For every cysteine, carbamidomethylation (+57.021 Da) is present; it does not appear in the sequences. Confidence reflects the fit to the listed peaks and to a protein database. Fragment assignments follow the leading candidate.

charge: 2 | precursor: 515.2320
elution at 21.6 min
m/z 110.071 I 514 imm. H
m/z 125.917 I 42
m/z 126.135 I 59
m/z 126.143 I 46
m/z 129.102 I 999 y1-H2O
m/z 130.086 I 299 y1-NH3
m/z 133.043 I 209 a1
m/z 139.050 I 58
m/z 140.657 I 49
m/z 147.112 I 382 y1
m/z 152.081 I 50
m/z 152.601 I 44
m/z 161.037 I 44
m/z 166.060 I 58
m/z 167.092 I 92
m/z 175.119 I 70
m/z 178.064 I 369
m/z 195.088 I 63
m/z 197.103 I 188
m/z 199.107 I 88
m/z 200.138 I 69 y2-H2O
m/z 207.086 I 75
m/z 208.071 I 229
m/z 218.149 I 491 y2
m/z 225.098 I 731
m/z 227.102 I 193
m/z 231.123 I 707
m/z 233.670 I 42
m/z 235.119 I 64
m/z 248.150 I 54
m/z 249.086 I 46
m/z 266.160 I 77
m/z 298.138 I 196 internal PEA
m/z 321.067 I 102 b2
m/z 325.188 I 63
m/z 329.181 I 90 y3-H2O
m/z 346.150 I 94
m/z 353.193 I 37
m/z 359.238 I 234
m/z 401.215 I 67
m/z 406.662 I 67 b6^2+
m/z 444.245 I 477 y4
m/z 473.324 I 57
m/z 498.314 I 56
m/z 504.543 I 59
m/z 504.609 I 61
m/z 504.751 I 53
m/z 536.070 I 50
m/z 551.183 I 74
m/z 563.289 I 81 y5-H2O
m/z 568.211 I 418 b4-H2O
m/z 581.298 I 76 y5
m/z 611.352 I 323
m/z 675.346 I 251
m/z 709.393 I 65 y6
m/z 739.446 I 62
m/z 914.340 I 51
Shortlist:
#1 CCKHPEAK 99%
Mods: only the fixed ones; Chemical formula: C41H68N14O13S2; Matched intensity: 47%; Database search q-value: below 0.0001; Order not fixed by the main ion series: P5-E6

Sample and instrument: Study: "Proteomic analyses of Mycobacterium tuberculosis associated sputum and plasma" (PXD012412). Organisms in this study: Mycobacterium tuberculosis and Homo sapiens. Proteomic survey of sputum and blood plasma from people with active tuberculosis, latent tuberculosis and healthy individuals, aiming to find biomarkers that distinguish infection outcomes. Proteins digested by filter-aided sample preparation (FASP) with trypsin; shotgun LC-MS/MS on an Ultimate 3000 nano-LC coupled to a Q Exactive mass spectrometer, data-dependent acquisition. Recorded for this sample: extract: FASP tryptic digest. Proteins were subjected to digestion with trypsin. Spectra were recorded on Q Exactive using HCD fragmentation.